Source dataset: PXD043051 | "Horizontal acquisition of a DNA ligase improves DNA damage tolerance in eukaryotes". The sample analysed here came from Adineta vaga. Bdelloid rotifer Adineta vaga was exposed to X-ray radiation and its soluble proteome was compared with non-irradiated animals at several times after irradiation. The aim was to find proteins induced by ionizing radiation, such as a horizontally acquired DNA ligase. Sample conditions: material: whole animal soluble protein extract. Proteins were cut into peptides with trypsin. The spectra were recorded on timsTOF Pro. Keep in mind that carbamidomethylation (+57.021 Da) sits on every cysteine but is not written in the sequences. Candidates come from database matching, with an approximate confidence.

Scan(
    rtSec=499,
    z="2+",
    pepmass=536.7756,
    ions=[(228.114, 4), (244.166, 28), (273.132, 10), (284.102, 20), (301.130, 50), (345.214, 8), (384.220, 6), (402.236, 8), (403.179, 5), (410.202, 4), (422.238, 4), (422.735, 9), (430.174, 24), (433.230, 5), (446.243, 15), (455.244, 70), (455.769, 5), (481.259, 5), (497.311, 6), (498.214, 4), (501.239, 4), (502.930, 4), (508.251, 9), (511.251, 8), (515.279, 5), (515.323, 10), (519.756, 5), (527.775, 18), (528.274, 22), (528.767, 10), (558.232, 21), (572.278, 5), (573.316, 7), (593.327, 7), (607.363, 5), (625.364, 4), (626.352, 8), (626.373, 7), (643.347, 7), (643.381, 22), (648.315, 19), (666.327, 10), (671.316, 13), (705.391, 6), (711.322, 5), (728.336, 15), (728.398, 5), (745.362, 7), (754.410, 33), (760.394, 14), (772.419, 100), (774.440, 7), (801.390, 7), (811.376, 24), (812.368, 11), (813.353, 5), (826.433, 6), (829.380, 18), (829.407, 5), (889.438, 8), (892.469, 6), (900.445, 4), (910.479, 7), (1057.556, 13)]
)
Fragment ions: 244.17 = y2 +PK, 345.21 = y3 +T, 402.24 = y4 +G, 515.32 = y5 +L, 643.38 = y6 +Q, 772.42 = y7 +E, 455.24 = y8^2 +H, 301.13 = b2 +YH, 430.17 = b3 +E, 558.23 = b4 +Q, 671.32 = b5 +L, 728.34 = b6 +G, 829.38 = b7 +T, 497.31 = y5-H2O, 625.36 = y6-H2O, 626.35 = y6-NH3, 754.41 = y7-H2O, 446.24 = y8-H2O^2, 811.38 = b7-H2O, 273.13 = a2, 801.39 = a7, 527.78 = parent-H2O^2, 508.25 = internal HEQL, 528.27 = parent-H2O^2 iso1
Peptide call: YHEQLGTPK [0.99]
Modifications: none
Calculated mass: 1071.5349 Da
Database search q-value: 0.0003
Measured neutral mass: 1071.537 Da
Order not shown by the fragments: P8-K9